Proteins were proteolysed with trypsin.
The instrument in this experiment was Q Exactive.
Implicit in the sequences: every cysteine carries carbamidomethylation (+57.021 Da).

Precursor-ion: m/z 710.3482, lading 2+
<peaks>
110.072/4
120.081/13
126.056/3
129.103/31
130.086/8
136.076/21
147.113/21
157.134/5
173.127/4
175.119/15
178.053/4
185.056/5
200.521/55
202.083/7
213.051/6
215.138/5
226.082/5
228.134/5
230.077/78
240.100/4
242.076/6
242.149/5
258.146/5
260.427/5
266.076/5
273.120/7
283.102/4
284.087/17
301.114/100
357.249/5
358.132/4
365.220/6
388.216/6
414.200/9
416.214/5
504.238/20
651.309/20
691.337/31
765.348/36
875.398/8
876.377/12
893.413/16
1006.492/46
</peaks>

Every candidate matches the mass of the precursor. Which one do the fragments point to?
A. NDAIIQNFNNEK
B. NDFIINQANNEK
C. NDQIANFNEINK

Option: A; peptide: NDAIIQNFNNEK.

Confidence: high
Peak annotations: immonium F 120.081 | y1-H2O 129.103 | y1-NH3 130.086 | y1 147.113 | a2 202.083 | b2-NH3 213.051 | b2 230.077 | IQ internal 242.149 | y2-H2O 258.146 | a3 273.120 | b3-H2O 283.102 | b3-NH3 284.087 | b3 301.114 | b4 414.200 | y4 504.238 | y5 651.309 | y6 765.348 | y7-H2O 875.398 | y7-NH3 876.377 | y7 893.413 | y8 1006.492